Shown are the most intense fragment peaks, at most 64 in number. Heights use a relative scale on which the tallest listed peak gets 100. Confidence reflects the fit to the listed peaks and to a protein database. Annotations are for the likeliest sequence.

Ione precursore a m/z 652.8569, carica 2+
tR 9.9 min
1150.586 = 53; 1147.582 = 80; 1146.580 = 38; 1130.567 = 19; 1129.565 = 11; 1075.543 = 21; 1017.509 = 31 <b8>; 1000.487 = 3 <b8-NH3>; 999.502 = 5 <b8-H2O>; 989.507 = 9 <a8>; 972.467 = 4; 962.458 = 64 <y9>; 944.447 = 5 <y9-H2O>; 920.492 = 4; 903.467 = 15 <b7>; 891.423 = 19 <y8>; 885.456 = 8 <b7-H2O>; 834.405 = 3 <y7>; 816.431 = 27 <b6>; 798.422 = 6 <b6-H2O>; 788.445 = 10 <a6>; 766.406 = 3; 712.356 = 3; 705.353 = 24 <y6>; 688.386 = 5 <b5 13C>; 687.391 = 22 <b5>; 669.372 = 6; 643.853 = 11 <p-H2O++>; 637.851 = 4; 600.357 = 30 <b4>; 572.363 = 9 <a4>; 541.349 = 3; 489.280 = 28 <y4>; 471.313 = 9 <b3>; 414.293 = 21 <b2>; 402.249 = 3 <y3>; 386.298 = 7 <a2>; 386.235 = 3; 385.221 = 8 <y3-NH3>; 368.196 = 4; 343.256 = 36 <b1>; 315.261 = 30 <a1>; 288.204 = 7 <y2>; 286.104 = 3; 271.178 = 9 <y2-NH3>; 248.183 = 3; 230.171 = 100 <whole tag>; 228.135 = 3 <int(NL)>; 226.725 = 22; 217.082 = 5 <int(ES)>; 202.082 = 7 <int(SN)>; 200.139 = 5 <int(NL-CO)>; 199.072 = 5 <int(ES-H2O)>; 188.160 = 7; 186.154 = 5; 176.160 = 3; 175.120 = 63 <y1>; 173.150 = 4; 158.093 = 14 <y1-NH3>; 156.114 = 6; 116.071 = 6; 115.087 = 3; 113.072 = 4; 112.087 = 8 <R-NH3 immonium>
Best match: [TMT6plex]-LAGESESNLR
Reliability: very strong
Formula: C51[13C]4H94N15[15N]O20; Mass error: +4.4 ppm; Cleavages seen: 9 of 9; Observed mass: 1303.699 Da

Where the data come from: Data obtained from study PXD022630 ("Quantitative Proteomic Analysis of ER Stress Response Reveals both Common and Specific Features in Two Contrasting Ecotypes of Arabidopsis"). This sample is of Arabidopsis thaliana origin. Recorded for this sample: material: whole seedlings. Proteins were subjected to digestion with trypsin. Recorded with HCD fragmentation (instrument: Q Exactive).